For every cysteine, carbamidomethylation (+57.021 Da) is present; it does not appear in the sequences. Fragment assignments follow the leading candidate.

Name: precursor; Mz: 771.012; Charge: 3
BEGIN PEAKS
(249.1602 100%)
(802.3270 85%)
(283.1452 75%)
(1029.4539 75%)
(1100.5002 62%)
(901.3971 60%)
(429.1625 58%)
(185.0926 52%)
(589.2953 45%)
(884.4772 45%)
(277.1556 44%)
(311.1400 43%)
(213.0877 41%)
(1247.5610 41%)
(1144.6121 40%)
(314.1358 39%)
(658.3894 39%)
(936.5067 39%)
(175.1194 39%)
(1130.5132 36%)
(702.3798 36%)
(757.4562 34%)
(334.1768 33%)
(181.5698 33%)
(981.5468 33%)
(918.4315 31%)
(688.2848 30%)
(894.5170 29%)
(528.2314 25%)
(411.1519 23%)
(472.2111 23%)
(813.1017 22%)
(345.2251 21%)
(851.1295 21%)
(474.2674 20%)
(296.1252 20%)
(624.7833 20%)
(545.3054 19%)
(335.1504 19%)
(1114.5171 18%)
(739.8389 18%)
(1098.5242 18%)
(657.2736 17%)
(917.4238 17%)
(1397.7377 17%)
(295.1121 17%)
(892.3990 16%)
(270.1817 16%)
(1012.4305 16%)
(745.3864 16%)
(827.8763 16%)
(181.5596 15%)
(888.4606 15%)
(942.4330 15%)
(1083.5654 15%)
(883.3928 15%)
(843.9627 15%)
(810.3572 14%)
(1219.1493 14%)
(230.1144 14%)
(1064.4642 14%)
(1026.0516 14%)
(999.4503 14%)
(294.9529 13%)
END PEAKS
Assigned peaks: {"y1": 175.1194, "y2": 335.1504, "y3": 472.2111, "y5": 688.2848, "y6": 802.3270, "y7": 901.3971, "y8": 1029.4539, "y9": 1100.5002, "y10": 1247.5610, "y13++": 827.8763, "y14++": 892.3990, "y16++": 999.4503, "b2": 213.0877, "b3": 314.1358, "b4": 429.1625, "b5": 528.2314, "b6": 657.2736, "b8": 917.4238, "b9": 1064.4642, "y7-H2O": 883.3928, "y8-NH3": 1012.4305, "b3-H2O": 296.1252, "b4-H2O": 411.1519, "a2": 185.0926, "FM(ox) internal": 295.1121}
Rank 1: DPTDVELFM(ox)FAQVNSEHCR
Confidence in the match: 99%
Not ruled out: none
Modified residues: oxidation on M9
Elemental formula: C98H147N27O34S2
Calculated monoisotopic mass: 2310.0045 Da
Explained intensity: 43%
Bonds covered: 15 of 18
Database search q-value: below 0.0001
Taxon: Saccharomyces cerevisiae
Neutral mass: 2310.014 Da

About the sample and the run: The sample comes from Saccharomyces cerevisiae. The protease here was trypsin. Measured on Orbitrap Eclipse (HCD).